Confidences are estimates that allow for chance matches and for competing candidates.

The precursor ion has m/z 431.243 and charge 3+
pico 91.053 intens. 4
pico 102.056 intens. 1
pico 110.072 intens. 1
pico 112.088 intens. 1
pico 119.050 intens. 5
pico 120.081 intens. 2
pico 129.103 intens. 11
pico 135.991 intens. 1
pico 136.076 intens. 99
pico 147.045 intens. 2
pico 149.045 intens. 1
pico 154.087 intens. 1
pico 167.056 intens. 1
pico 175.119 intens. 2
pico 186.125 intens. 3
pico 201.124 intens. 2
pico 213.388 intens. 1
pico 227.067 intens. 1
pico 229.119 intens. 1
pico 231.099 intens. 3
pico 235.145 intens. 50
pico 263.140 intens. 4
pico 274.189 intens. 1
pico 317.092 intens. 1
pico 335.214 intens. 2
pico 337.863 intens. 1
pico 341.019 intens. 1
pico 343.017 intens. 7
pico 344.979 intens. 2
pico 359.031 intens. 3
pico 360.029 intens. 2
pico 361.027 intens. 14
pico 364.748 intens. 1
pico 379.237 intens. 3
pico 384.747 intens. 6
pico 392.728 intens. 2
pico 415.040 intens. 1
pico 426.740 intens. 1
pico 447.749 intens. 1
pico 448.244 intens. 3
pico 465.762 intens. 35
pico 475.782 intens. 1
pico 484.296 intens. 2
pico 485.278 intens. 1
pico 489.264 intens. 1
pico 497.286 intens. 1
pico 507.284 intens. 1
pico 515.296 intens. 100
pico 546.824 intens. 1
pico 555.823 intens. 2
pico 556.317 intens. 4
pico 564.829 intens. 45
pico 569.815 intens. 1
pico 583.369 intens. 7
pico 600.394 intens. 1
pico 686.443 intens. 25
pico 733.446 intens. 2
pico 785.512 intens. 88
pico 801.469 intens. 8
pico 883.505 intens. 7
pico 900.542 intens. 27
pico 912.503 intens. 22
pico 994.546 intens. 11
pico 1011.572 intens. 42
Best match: YVEDGKGIRRV
Confidence in the match: 99%
Other candidates: n/a
Formula: C56H94N18O17; Monoisotopic mass: 1290.7044 Da; Explained intensity: 72%; Bonds covered: 7 of 10; From protein: FERM domain-containing protein 8 (FRMD8, Q9BZ67); Precursor neutral mass: 1290.707 Da
Annotation: 102.056 Imm-E | 112.088 Imm-R-NH3 | 136.076 Imm-Y | 186.125 int(GK) | 201.124 int(VE-CO) | 229.119 int(VE) | 235.145 a2 | 263.140 b2 | 274.189 y2 | 364.748 y6²⁺ | 384.747 y7-NH3²⁺ | 515.296 y9²⁺ | 555.823 y10-H2O²⁺ | 556.317 y10-NH3²⁺ | 564.829 y10²⁺ | 583.369 y5-NH3 | 600.394 y5 | 785.512 y7 | 883.505 y8-NH3 | 900.542 y8 | 1011.572 y9-H2O

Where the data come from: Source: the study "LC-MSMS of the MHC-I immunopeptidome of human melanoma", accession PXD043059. Sampled organism(s): Homo sapiens. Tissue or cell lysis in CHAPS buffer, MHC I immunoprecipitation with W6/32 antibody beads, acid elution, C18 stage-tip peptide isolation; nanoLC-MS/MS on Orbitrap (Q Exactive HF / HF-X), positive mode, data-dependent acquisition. Sample conditions: extract: MHC class I immunoprecipitated peptides. Protease treatment was omitted before the peptides were measured.